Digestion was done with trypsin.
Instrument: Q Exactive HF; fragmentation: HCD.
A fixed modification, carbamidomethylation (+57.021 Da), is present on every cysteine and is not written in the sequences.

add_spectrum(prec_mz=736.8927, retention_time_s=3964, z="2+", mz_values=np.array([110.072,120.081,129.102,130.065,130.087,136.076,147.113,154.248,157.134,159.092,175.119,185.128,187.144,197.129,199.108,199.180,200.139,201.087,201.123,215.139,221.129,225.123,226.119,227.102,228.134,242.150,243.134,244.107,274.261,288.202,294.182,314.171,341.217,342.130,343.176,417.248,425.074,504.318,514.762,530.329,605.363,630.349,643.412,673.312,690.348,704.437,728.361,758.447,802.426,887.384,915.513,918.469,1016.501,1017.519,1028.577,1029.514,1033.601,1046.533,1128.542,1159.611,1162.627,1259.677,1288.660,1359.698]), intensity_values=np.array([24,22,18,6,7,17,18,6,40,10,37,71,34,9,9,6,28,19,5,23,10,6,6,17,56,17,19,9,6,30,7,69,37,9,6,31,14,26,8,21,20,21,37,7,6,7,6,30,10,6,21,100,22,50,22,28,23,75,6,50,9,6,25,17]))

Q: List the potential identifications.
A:
  IAELQCDLLELR (confidence 99%)

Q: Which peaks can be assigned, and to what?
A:
  157.134 a2
  175.119 y1
  185.128 b2
  201.087 internal-AE
  225.123 internal-EL-H2O
  242.150 internal-LQ
  243.134 internal-EL
  288.202 y2
  314.171 b3
  417.248 y3
  514.762 y8-H2O^2+
  530.329 y4
  643.412 y5
  758.447 y6
  918.469 y7
  1029.514 y8-NH3
  1046.533 y8
  1159.611 y9
  1288.660 y10
  1359.698 y11
Probably co-isolated: TLPEDTLVTPIFK, charge 2, m/z 737.41; its peaks: y1 147.113, b2 215.139, y2 294.182, y4 504.318, y5 605.363, y6 704.437, y10 1162.627